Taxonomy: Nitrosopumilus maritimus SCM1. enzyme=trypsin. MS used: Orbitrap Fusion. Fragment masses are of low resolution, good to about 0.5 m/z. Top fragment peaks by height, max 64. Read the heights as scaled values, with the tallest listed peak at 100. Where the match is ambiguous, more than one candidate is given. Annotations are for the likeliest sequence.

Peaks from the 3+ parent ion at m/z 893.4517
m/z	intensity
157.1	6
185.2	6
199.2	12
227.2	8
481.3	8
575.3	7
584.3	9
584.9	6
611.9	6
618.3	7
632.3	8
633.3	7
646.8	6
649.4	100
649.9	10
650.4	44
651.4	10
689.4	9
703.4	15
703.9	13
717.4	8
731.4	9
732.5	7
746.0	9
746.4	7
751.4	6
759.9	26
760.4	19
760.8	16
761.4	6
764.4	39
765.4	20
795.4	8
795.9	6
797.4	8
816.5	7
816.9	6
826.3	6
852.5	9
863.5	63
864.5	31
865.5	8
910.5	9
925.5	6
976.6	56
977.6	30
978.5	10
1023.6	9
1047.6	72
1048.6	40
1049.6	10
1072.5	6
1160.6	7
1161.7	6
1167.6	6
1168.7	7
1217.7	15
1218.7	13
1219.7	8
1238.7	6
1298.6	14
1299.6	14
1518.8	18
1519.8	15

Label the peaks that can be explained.
481.3 (y4), 649.4 (y6 +PA), 764.4 (y7 +D), 863.5 (y8 +V), 976.6 (y9 +I), 1047.6 (y10 +A), 1160.6 (y11 +I), 1217.7 (y12 +G), 227.2 (b2 +LI), 910.5 (b8), 1023.6 (b9 +L), 1167.6 (b11 +SG), 584.3 (b11++), 1298.6 (b12 +M), 649.9 (b12++), 731.4 (b13++ +Y), 1518.8 (b14 +G), 759.9 (b14++), 816.5 (b15++ +I), 632.3 (y6-NH3), 746.4 (y7-H2O), 925.5 (y18-H2O++), 199.2 (a2), 765.4 (y7 isotope), 864.5 (y8 isotope), 977.6 (y9 isotope), 1048.6 (y10 isotope), 1161.7 (y11 isotope), 1218.7 (y12 isotope), 1299.6 (b12 isotope), 1519.8 (b14 isotope)

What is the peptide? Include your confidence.
1) LIGM[Oxidation]DQHVLSGMYGIAIVDPANGYK (0.98)

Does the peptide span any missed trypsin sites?
There are none.

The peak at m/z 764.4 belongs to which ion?
The ion y7 gives the peak at m/z 764.4; it corresponds to the last 7 residues (DPANGYK), charge 1+.

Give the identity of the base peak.
m/z 649.4 is labelled y6, which refers to the last 6 residues (PANGYK), charge 1+.